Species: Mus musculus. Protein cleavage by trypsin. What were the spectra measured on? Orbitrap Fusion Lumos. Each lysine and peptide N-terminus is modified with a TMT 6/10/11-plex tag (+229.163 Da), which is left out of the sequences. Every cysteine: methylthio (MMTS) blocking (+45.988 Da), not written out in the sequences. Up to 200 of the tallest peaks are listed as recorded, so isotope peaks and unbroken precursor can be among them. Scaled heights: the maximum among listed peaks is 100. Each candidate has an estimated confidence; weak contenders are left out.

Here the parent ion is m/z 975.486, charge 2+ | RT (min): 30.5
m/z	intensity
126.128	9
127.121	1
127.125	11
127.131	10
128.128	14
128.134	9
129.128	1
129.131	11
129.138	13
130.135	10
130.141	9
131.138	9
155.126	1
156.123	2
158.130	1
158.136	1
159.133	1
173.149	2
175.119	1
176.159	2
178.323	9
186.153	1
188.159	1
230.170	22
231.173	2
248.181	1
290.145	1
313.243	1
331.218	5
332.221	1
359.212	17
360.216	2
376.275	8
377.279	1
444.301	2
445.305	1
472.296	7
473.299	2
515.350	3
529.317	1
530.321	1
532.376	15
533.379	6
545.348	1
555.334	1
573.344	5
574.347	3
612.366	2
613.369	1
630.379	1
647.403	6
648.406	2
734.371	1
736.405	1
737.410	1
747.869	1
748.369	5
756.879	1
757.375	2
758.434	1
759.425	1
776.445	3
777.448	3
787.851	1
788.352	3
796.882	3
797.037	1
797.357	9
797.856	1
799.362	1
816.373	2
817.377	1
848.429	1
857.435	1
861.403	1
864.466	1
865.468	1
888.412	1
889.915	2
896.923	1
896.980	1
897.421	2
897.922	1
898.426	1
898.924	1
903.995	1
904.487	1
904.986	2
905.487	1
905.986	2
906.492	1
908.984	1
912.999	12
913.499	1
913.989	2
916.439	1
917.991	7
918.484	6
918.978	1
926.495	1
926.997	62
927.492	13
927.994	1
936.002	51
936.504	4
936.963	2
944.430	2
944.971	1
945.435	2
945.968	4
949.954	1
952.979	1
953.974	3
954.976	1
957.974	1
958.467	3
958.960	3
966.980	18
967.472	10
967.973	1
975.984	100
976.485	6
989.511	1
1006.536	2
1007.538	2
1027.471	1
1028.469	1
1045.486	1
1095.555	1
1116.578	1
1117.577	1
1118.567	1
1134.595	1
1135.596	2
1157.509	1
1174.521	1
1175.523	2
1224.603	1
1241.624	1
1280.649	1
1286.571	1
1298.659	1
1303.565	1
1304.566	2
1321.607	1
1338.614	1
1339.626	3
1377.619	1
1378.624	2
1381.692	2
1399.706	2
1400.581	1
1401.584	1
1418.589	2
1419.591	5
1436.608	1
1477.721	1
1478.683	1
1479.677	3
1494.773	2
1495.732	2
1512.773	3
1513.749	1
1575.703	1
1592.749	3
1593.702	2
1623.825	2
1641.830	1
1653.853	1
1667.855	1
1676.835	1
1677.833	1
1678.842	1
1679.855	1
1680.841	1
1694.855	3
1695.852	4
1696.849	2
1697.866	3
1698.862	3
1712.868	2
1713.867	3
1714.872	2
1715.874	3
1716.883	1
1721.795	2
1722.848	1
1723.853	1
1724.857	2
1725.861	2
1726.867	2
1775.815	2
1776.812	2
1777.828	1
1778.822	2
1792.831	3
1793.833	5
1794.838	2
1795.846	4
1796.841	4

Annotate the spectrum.
reporter 126.13, reporter 127.12, reporter 127.13, reporter 127.13, reporter 128.13, reporter 128.13, reporter 129.13, reporter 129.13, reporter 129.14, reporter 130.14, reporter 130.14, reporter 131.14, whole tag 230.17, whole tag isotope 231.17, a1 331.22, a1 isotope 332.22, b1 359.21, b1 isotope 360.22, y1 376.28, y1 isotope 377.28, a2 444.30, a2 isotope 445.31, b2 472.30, b2 isotope 473.30, y2-17 515.35, y2 532.38, y2 isotope 533.38, a3 545.35, b3-18 555.33, b3 573.34, b3 isotope 574.35, y3-17 630.38, y3 647.40, y3 isotope 648.41, y4-18 758.43, y4-17 759.43, y4 776.45, y4 isotope 777.45, b10^2+ 787.85, b4 816.37, b4 isotope 817.38, a5 916.44, prec-98^2+ 926.50, b5 944.43, b5 isotope 945.44, prec-17^2+ 966.98, y6-17 989.51, y6 1006.54, y6 isotope 1007.54, b6-18 1027.47, b6-18 isotope 1028.47, b6 1045.49, y7-18 1116.58, y7-17 1117.58, y7 1134.60, y7 isotope 1135.60, b7 1174.52, b8 1303.57, y8 1377.62, b9-18 1400.58, b9-18 isotope 1401.58, b9 1418.59, y9 1478.68

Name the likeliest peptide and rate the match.
ELTY[Phospho]QTEEDRK
How sure: 0.99

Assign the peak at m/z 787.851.
The signal at m/z 787.851 corresponds to b10^2+, namely the first 10 residues (ELTYQTEEDR), charge 2+.

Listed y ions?
y1, y2, y3, y4, y6, y7, y8 and y9.

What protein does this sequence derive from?
Myosin-2 (Myh2, G3UW82), residues 1856 to 1866 (shared; other genes: 5).